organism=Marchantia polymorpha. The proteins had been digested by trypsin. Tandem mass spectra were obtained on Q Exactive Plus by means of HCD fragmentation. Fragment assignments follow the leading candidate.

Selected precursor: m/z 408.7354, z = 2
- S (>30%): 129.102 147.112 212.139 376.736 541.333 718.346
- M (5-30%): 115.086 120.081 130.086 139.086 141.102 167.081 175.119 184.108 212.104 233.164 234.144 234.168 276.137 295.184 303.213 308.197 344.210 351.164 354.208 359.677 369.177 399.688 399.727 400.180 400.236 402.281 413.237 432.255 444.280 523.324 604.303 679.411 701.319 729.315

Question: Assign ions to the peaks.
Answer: 147.112 -> y1 +K | 234.144 -> y2 +S | 444.280 -> y4 +PL | 541.333 -> y5 +P | 276.137 -> b2 +M(+15.99)K | 129.102 -> y1-H2O | 130.086 -> y1-NH3 | 523.324 -> y5-H2O | 212.139 -> b2-CH4SO | 376.736 -> precursor-CH4SO 2+ | 399.727 -> precursor-H2O 2+ | 308.197 -> internal PPL

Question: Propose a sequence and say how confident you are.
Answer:
1) M(+15.99)KPPLSK	0.99

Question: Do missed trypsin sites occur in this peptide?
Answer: No site was missed.

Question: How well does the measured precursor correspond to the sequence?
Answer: The m/z calculates to 408.7360, so the error is -1.5 ppm.